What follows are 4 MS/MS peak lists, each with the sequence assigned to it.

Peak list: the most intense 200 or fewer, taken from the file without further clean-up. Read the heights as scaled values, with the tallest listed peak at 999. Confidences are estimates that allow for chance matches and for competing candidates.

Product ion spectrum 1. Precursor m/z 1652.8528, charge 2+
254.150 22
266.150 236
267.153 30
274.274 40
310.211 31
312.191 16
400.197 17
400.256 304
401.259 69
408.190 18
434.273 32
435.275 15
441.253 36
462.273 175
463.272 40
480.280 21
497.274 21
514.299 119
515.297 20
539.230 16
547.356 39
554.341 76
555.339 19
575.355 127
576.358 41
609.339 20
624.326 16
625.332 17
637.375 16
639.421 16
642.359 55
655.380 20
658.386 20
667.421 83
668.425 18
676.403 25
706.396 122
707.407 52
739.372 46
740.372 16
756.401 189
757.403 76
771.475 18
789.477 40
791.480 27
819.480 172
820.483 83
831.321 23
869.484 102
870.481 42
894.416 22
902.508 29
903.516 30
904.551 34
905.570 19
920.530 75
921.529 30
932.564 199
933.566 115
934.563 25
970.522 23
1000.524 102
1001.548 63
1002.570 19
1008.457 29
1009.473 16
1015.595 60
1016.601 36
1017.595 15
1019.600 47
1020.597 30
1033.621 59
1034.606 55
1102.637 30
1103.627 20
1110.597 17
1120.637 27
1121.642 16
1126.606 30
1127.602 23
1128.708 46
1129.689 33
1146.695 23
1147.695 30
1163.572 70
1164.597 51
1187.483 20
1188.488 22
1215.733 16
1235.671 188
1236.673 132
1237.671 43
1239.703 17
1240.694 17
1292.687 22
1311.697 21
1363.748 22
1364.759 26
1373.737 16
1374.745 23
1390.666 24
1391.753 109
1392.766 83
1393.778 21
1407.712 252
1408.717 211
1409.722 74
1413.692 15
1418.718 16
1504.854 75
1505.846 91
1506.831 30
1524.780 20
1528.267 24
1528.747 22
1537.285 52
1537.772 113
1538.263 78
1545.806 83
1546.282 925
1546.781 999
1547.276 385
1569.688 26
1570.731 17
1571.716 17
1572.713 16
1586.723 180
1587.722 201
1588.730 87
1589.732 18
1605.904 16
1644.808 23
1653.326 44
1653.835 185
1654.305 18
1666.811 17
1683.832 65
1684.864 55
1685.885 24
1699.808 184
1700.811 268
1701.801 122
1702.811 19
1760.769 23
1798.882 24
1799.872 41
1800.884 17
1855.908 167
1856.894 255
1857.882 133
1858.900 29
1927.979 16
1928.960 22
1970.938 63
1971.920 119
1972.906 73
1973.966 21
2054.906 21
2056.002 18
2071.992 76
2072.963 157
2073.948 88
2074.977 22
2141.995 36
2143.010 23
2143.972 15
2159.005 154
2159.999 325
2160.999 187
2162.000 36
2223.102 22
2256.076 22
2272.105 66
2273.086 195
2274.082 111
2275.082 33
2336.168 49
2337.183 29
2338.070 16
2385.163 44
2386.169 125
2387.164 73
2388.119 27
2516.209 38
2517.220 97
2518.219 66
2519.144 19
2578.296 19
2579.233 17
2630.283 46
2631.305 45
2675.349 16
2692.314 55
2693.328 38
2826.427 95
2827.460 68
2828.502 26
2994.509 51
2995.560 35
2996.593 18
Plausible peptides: {"TLPPAPVLMLLSTDGVLC(cam)P(ox)FYMINQNPGVK via the M+3 peak": "85%"}
PTMs: carbamidomethylation on C18 and oxidation on P19 | Explained intensity: 13% | Bonds covered: 13 of 29 | Protein match: Nuclear pore complex protein Nup214 (NUP214, P35658) | Organism: Homo sapiens
Annotation: 400.256 y(4), 514.299 y(5), 642.359 y(6), 756.401 y(7), 869.484 y(8), 1000.524 y(9), 312.191 b(3), 480.280 b(5), 676.403 b(7), 920.530 b(9), 1033.621 b(10), 1146.695 b(11), 1605.904 b(16), 497.274 y(5)-NH3, 625.332 y(6)-NH3, 739.372 y(7)-NH3, 462.273 b(5)-H2O, 771.475 b(8)-H2O, 1015.595 b(10)-H2O, 401.259 y(4) 13C, 463.272 b(5)-H2O 13C, 740.372 y(7)-NH3 13C, 757.403 y(7) 13C, 870.481 y(8) 13C, 921.529 b(9) 13C, 1016.601 b(10)-H2O 13C, 1147.695 b(11) 13C

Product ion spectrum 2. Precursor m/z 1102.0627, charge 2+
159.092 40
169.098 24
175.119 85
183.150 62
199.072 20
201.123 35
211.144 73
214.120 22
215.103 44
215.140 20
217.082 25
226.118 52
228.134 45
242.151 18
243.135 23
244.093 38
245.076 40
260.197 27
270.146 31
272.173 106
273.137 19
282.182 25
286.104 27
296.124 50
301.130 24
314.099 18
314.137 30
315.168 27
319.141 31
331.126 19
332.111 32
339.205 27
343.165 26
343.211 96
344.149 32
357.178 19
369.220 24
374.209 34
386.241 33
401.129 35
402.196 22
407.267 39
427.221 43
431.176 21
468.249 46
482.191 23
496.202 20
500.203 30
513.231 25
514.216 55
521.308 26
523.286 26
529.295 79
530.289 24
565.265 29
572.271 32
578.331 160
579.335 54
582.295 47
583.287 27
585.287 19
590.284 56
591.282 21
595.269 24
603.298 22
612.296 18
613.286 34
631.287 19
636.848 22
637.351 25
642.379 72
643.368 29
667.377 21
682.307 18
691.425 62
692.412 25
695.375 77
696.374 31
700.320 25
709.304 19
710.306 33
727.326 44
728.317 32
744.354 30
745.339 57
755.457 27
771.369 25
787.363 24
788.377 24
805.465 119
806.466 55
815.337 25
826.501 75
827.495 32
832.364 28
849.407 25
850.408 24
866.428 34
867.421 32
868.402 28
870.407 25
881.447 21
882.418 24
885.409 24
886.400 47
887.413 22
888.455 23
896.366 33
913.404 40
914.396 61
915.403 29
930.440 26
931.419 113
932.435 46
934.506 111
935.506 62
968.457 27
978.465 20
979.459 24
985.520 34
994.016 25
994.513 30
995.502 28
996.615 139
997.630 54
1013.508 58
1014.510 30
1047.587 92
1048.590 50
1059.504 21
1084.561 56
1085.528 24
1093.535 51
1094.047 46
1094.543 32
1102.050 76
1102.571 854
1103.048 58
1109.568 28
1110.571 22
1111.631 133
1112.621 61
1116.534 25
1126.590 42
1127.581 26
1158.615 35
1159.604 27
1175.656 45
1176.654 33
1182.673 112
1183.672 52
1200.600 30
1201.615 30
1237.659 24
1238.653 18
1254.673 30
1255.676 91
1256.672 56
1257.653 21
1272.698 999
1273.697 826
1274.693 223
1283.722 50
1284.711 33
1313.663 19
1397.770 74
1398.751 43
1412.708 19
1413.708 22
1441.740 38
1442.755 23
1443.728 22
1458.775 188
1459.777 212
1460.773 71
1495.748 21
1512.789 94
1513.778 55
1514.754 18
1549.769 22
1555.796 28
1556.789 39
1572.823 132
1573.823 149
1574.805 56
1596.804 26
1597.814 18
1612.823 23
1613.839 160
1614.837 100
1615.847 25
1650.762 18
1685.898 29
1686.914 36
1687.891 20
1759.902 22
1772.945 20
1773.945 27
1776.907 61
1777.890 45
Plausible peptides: {"VN(deam)ESSLNWPQLENIGNFIK": "98%"}
PTMs: deamidation on N2 | Explained intensity: 50% | Bonds covered: 16 of 18 | Protein match: Calponin-3 (CNN3, Q15417) | Organism: Homo sapiens
Annotation: 260.197 y(2), 407.267 y(3), 521.308 y(4), 578.331 y(5), 691.425 y(6), 805.465 y(7), 934.506 y(8), 1047.587 y(9), 1175.656 y(10), 1272.698 y(11), 636.848 y(11)++, 1458.775 y(12), 1572.823 y(13), 1685.898 y(14), 1772.945 y(15), 215.103 b(2), 344.149 b(3), 431.176 b(4), 631.287 b(6), 745.339 b(7), 931.419 b(8), 1158.615 y(10)-NH3, 1254.673 y(11)-H2O, 1255.676 y(11)-NH3, 1441.740 y(12)-NH3, 1555.796 y(13)-NH3, 500.203 b(5)-H2O, 613.286 b(6)-H2O, 727.326 b(7)-H2O, 728.317 b(7)-NH3, 913.404 b(8)-H2O, 914.396 b(8)-NH3, 603.298 a(6), 1093.535 precursor-NH3++, 199.072 internal ES-H2O, 201.123 internal SL, 215.140 internal LE-CO, 217.082 internal ES, 226.118 internal PQ, 228.134 internal LN, 242.151 internal QL, 243.135 internal LE, 244.093 internal EN, 245.076 internal N(deam)E, 273.137 internal NW-CO, 301.130 internal NW, 314.099 internal N(deam)ES-H2O, 315.168 internal SLN, 319.141 internal GNF, 332.111 internal N(deam)ES, 339.205 internal PQL, 357.178 internal LEN, 468.249 internal PQLE, 582.295 internal PQLEN, 695.375 internal PQLENI, 159.092 immonium W, 579.335 y(5) 13C, 637.351 y(11)++ 13C, 696.374 internal PQLENI 13C, 806.466 y(7) 13C, 915.403 b(8)-NH3 13C, 935.506 y(8) 13C, 1048.590 y(9) 13C, 1176.654 y(10) 13C, 1256.672 y(11)-NH3 13C, 1273.697 y(11) 13C, 1274.693 y(11) 13C2, 1442.755 y(12)-NH3 13C, 1459.777 y(12) 13C, 1460.773 y(12) 13C2, 1556.789 y(13)-NH3 13C, 1573.823 y(13) 13C, 1686.914 y(14) 13C, 1773.945 y(15) 13C

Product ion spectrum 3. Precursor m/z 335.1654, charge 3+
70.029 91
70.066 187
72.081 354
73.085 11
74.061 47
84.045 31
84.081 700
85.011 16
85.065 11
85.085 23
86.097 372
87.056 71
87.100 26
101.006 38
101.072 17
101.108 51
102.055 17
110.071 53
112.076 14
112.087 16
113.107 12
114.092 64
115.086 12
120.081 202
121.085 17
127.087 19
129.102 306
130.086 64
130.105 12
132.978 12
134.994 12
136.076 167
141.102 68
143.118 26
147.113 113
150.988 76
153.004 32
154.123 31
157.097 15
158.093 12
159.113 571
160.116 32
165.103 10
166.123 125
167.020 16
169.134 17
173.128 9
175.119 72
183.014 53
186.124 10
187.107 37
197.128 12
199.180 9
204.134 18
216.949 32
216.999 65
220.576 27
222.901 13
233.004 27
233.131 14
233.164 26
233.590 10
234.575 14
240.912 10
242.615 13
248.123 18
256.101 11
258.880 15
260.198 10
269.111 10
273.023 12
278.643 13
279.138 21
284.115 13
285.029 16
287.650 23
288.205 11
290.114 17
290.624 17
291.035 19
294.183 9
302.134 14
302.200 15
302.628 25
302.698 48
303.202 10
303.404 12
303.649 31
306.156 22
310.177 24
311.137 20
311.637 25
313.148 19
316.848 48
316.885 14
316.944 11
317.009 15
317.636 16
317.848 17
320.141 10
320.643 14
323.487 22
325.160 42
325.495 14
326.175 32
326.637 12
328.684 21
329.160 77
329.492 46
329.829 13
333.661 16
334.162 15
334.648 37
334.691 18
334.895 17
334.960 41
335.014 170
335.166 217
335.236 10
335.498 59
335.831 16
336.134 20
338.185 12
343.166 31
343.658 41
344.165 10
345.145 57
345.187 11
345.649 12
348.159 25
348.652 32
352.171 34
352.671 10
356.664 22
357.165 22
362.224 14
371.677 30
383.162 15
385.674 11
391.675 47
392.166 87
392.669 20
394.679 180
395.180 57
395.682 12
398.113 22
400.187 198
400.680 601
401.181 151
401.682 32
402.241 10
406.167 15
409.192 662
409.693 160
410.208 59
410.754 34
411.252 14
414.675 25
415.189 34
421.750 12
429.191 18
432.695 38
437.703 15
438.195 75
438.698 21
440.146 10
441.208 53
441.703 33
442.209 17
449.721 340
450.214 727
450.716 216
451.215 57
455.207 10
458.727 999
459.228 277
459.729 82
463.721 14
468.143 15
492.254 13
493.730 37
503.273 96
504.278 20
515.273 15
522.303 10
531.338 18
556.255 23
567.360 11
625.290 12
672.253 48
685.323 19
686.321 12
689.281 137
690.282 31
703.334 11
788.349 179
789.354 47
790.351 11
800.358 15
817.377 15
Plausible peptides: {"SVNELIYK + a calcium ion in place of two protons (+37.947 Da) (site open)": "90%"}
Protein match: Large ribosomal subunit protein uL30 (RPL7, P18124) | Organism: Homo sapiens
Annotation: 147.113 y(1), 74.061 y(1)++, 310.177 y(2), 703.334 y(5), 352.171 y(5)++, 817.377 y(6), 409.192 y(6)++, 458.727 y(7)++, 306.156 y(7)+++, 187.107 b(2), 468.143 b(4), 129.102 y(1)-H2O, 130.086 y(1)-NH3, 685.323 y(5)-H2O, 343.166 y(5)-H2O++, 343.658 y(5)-NH3++, 800.358 y(6)-NH3, 400.187 y(6)-H2O++, 400.680 y(6)-NH3++, 449.721 y(7)-H2O++, 450.214 y(7)-NH3++, 159.113 a(2), 440.146 a(4), 329.160 precursor-H2O+++, 335.166 precursor+++, 72.081 immonium V, 84.081 immonium K-NH3, 86.097 immonium L/I, 87.056 immonium N, 101.108 immonium K, 136.076 immonium Y, 73.085 immonium V 13C, 85.085 immonium K-NH3 13C, 87.100 immonium L/I 13C, 130.105 y(1)-H2O 13C, 160.116 a(2) 13C, 329.492 precursor-H2O+++ 13C, 329.829 precursor-H2O+++ 13C2, 335.498 precursor+++ 13C, 335.831 precursor+++ 13C2, 352.671 y(5)++ 13C, 401.181 y(6)-NH3++ 13C, 401.682 y(6)-NH3++ 13C2, 409.693 y(6)++ 13C, 450.716 y(7)-NH3++ 13C, 451.215 y(7)-NH3++ 13C2, 459.228 y(7)++ 13C, 459.729 y(7)++ 13C2, 686.321 y(5)-H2O 13C

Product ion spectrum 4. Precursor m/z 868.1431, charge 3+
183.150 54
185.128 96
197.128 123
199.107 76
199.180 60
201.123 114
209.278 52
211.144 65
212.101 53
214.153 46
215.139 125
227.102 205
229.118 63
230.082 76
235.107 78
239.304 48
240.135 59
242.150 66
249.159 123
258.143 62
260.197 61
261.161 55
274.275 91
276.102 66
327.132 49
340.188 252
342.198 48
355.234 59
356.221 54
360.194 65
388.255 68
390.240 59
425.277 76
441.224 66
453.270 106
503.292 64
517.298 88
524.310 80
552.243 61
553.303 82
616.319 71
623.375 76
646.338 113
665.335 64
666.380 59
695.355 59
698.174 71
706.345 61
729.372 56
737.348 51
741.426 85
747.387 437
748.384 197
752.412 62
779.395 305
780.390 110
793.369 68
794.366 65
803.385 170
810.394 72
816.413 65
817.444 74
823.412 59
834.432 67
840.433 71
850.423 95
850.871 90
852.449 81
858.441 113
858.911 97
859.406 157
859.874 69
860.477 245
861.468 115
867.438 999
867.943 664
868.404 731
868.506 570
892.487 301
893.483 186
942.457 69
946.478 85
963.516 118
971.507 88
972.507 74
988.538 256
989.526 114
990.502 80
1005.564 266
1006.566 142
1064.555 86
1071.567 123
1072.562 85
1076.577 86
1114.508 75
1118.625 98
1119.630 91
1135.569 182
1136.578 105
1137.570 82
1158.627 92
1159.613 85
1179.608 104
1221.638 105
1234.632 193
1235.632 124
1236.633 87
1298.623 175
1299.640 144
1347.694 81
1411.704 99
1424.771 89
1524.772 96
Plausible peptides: {"ALPELIYYIILYM(ox)QITEEQIK via the M+2 peak": "99%"}
PTMs: oxidation on M13 | Explained intensity: 30% | Bonds covered: 14 of 20 | Protein match: Importin-9 (IPO9, Q96P70) | Organism: Homo sapiens
Annotation: 260.197 y(2), 388.255 y(3), 517.298 y(4), 646.338 y(5), 747.387 y(6), 860.477 y(7), 988.538 y(8), 1135.569 y(9), 1298.623 y(10), 1411.704 y(11), 1524.772 y(12), 185.128 b(2), 524.310 b(5), 963.516 b(8), 729.372 y(6)-H2O, 971.507 y(8)-NH3, 1071.567 y(9)-CH4SO, 1234.632 y(10)-CH4SO, 861.468 precursor-H2O+++, 340.188 internal LPE, 356.221 internal ELI, 390.240 internal LIY, 453.270 internal LPEL, 553.303 internal LIYY, 779.395 internal PELIYY, 748.384 y(6) 13C, 972.507 y(8)-NH3 13C, 1072.562 y(9)-CH4SO 13C, 1136.578 y(9) 13C, 1235.632 y(10)-CH4SO 13C, 1236.633 y(10)-CH4SO 13C2

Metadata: The sample comes from Homo sapiens. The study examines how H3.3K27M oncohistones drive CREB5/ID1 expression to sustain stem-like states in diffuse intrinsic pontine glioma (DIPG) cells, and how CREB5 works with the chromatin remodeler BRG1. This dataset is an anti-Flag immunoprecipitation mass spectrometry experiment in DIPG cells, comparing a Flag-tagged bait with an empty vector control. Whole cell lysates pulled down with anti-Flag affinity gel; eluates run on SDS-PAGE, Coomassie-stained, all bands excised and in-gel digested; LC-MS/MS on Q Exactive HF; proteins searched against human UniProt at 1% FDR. Cleaved with trypsin. Instrument used: Q Exactive HF. Fragmentation used: HCD.